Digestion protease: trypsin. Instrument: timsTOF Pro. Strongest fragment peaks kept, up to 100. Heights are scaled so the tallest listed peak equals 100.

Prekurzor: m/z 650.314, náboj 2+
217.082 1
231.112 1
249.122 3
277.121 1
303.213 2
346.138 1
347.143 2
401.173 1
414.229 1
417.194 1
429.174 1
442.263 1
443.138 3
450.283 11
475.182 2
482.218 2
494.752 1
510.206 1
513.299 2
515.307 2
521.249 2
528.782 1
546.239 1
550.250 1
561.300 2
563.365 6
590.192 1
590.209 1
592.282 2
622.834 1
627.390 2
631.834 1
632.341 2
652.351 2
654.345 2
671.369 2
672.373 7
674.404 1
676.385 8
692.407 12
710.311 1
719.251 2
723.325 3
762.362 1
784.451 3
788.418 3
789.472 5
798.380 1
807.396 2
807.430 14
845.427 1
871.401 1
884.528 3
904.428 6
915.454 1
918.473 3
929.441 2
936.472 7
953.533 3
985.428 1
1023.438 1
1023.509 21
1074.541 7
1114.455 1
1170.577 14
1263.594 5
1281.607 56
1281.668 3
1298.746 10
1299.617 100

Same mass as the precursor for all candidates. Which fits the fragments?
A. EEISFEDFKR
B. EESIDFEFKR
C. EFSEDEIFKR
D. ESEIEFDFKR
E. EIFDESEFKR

EFSEDEIFKR, candidate C. Series b and y, matched ions: 3 for A, 3 for B, 9 for C, 4 for D and 3 for E.

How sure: high
Fragment annotation:
mz,ion
249.122,a2+
277.121,b2+
303.213,y2+
346.138,b3-H2O+
450.283,y3+
475.182,b4-H2O+
563.365,y4+
590.209,b5-H2O+
674.404,y5-H2O+
692.407,y5+
719.251,b6-H2O+
807.430,y6+
918.473,y7-H2O+
936.472,y7+
1023.509,y8+
1170.577,y9+
1299.617,prec+